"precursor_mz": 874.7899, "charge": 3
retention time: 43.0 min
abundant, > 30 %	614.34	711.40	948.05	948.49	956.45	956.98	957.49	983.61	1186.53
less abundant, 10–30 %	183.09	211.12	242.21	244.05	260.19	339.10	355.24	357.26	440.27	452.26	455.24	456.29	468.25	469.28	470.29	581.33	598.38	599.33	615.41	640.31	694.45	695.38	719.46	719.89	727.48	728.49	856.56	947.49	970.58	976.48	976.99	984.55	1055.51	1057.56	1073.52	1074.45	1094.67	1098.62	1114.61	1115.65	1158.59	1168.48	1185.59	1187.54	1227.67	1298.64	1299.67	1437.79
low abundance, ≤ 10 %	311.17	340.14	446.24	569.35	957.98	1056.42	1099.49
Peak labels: 260.19 [y2]; 446.24 [y3]; 614.34 [y5]; 727.48 [y6]; 856.56 [y7]; 970.58 [y8]; 1057.56 [y9]; 1114.61 [y10]; 956.45 [y19²⁺]; 244.05 [b2]; 357.26 [b3]; 470.29 [b4]; 598.38 [b5]; 711.40 [b6]; 948.49 [b19²⁺]; 242.21 [y2-H2O]; 947.49 [y19-H2O²⁺]; 339.10 [b3-H2O]; 452.26 [b4-H2O]; 581.33 [b5-NH3]; 694.45 [b6-NH3]; 599.33 [b5 isotope]; 615.41 [y5 isotope]; 695.38 [b6-NH3 isotope]; 1115.65 [y10 isotope]
First choice: ENILQIPPTSAGEGTGSNEIPAWIK
ID confidence: 99%
Modified residues: none
Elemental formula: C116H184N30O39
Monoisotopic mass: 2621.3337 Da
Error: +5.4 ppm
Bonds covered: 13 of 24
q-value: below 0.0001
Protein match: Peptidase (Nmar_1648, A9A1M9)
Position in protein: 515-539
Precursor neutral mass: 2621.348 Da
Order not shown by the fragments: E1-N2, P7-T15, P21-A22, I24-K25

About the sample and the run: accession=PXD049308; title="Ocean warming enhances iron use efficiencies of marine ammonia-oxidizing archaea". Organism: Nitrosopumilus maritimus SCM1. Conditions of this sample: strain: SCM1; material: whole cells; medium: trace metal clean medium with 1 mM ammonia. Digestion was done with trypsin. Analysis was carried out on Orbitrap Fusion. Fragments were measured at unit resolution, so match them within 0.5 m/z.